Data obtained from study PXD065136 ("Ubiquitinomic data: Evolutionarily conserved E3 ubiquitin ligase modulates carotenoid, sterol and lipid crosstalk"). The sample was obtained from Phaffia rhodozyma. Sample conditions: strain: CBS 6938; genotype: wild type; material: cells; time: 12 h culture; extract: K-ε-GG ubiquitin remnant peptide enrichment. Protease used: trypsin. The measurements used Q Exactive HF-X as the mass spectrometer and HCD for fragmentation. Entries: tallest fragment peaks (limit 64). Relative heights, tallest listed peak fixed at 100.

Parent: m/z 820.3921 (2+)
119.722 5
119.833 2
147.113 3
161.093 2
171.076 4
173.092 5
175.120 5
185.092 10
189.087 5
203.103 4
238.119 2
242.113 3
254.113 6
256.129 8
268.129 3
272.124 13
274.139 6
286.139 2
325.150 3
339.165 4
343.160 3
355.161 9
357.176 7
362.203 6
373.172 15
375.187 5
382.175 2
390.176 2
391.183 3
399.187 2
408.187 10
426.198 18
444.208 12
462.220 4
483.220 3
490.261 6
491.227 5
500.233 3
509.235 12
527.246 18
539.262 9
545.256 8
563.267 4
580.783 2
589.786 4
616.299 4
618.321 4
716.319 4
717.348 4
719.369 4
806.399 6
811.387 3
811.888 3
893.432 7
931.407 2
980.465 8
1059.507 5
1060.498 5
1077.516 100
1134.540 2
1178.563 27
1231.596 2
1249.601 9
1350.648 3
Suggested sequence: STTTATPSSSTQQSQK (99%)
Modified residues: none; Share of listed intensity explained: 74%; Backbone bonds with an ion: 13 of 15; Protein: Rna-binding domain-containing protein (A0A0F7SV80); Protein's organism: Phaffia rhodozyma
Explained peaks: 147.113 (y1); 161.093 (a2); 171.076 (b2-18); 173.092 (TA internal); 185.092 (PS internal); 189.087 (b2); 203.103 (TT internal); 256.129 (TTA-18 internal); 268.129 (TPS-18 internal); 272.124 (b3-18); 274.139 (TTA internal); 286.139 (TPS internal); 357.176 (ATPS internal); 362.203 (y3); 373.172 (b4-18); 375.187 (TTTA internal); 391.183 (b4); 444.208 (b5-18); 462.220 (b5); 490.261 (y4); 539.262 (y10^2+); 545.256 (b6-18); 563.267 (b6); 580.783 (y11-18^2+); 589.786 (y11^2+); 616.299 (y12-18^2+); 618.321 (y5); 717.348 (y14-18^2+); 719.369 (y6); 806.399 (y7); 811.387 (precursor-18^2+); 811.888 (precursor-18^2+ iso1); 893.432 (y8); 980.465 (y9); 1059.507 (y10-18); 1060.498 (y10-17); 1077.516 (y10); 1178.563 (y11); 1231.596 (y12-18); 1249.601 (y12); 1350.648 (y13)